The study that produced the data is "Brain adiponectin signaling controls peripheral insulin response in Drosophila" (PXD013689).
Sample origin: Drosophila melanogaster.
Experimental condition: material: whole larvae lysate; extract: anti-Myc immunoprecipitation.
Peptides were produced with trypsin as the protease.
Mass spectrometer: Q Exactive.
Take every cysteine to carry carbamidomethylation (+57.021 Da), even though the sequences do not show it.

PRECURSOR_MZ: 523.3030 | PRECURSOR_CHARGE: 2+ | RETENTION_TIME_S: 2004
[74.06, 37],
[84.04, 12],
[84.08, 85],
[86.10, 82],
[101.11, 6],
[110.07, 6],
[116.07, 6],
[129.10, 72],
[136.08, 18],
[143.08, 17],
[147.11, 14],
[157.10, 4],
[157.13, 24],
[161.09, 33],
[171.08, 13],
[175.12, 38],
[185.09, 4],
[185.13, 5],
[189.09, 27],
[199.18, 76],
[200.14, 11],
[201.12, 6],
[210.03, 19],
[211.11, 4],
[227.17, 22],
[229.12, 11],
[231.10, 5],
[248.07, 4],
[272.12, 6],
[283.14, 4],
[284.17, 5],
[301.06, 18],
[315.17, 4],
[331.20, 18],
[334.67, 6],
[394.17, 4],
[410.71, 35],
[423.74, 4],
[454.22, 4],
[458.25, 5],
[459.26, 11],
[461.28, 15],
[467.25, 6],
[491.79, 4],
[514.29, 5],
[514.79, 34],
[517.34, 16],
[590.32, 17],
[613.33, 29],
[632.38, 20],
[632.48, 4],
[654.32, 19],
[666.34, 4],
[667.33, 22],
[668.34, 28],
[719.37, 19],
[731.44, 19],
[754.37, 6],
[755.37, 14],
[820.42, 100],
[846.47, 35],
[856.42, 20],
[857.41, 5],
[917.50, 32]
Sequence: KADVDLTKR - confident, 99%
Formula: C44H80N14O15
Precursor mass error: -1.3 ppm
Order not shown by the fragments: L6-K8
Fragment ions: 74.06 -> immonium T | 84.08 -> immonium K-NH3 | 86.10 -> immonium L/I | 101.11 -> a1 | 175.12 -> y1 | 200.14 -> b2 | 315.17 -> b3 | 423.74 -> y7^2 | 459.26 -> y8^2 | 514.79 -> prec-NH3^2 | 517.34 -> y4 | 632.38 -> y5 | 731.44 -> y6 | 846.47 -> y7 | 917.50 -> y8
Probably mixed in: LITEEASKR (2+, m/z 523.79): 227.17 -> b2 | 461.28 -> y4 | 590.32 -> y5 | 719.37 -> y6 | 820.42 -> y7